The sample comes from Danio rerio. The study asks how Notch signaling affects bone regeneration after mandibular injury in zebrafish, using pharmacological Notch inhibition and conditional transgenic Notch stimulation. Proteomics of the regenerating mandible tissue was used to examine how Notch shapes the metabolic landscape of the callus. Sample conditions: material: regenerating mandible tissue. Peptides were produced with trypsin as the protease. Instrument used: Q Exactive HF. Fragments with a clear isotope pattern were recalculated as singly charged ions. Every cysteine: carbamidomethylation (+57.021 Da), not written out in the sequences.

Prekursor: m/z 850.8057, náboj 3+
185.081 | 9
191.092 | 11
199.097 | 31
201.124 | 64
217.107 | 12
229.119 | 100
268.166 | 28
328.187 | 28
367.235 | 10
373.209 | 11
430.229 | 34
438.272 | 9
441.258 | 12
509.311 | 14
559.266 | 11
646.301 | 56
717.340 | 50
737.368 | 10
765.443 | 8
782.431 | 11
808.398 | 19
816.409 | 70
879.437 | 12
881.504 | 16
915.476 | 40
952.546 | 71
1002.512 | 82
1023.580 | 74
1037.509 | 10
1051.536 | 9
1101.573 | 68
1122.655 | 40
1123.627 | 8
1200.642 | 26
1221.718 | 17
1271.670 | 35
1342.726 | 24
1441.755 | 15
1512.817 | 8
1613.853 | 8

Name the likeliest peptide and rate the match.
DIVPAVVAATTAVAAVVSVVASEGPEK, almost certain

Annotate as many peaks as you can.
{"373.209": "y3", "430.229": "y4", "559.266": "y5", "646.301": "y6", "717.340": "y7", "816.409": "y8", "915.476": "y9", "1002.512": "y10", "1101.573": "y11", "1200.642": "y12", "1271.670": "y13", "1342.726": "y14", "1512.817": "y16", "1613.853": "y17", "229.119": "b2", "328.187": "b3", "765.443": "b8", "201.124": "a2", "268.166": "int. VPA", "367.235": "int. VPAV", "438.272": "int. PAVVA", "509.311": "int. PAVVAA"}

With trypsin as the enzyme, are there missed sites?
There are none.